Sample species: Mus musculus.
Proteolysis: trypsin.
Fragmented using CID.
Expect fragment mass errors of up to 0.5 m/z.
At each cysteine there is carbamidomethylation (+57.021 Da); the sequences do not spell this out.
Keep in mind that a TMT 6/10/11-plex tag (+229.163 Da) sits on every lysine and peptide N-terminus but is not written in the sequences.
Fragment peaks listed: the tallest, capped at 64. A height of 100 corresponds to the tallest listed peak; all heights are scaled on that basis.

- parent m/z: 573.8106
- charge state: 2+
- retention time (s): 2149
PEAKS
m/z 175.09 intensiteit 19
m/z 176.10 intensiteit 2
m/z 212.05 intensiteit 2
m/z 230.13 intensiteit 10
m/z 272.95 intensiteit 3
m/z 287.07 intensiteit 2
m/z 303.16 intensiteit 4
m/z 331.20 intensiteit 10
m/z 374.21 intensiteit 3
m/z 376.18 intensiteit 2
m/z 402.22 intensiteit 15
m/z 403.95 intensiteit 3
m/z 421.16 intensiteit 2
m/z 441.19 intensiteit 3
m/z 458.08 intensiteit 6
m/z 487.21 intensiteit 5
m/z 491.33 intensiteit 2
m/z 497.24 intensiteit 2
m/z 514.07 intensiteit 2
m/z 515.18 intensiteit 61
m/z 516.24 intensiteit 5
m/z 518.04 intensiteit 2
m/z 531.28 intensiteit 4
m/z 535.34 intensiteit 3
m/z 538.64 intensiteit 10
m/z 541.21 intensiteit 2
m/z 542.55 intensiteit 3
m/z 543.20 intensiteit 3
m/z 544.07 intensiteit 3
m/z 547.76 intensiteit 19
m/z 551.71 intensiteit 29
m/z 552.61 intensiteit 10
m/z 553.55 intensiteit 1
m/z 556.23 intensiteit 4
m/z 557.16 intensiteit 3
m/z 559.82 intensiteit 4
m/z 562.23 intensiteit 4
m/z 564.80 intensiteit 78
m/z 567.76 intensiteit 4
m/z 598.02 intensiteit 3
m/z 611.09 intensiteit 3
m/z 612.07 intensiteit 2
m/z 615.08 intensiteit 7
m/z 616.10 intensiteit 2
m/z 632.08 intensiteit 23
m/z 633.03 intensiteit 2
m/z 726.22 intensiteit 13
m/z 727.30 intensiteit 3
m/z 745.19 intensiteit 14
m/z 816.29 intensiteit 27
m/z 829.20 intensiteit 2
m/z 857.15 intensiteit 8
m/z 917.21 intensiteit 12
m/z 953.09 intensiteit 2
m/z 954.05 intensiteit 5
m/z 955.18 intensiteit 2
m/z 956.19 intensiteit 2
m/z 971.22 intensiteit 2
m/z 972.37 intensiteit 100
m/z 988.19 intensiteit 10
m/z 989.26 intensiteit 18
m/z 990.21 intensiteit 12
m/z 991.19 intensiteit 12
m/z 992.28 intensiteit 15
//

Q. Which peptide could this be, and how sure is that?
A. TALPNMDR (0.98)

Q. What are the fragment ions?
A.
y1	175.09
y2-NH3	272.95
a1	303.16
b1	331.20
a2	374.21
b2	402.22
y3-NH3	403.95
y3	421.16
a3	487.21
b3-H2O	497.24
b3	515.18
b3 isotope	516.24
precursor-H2O++	564.80
y5-NH3	615.08
y5-NH3 isotope	616.10
y5	632.08
y5 isotope	633.03
b5	726.22
y6	745.19
y7	816.29
b6	857.15
b7	972.37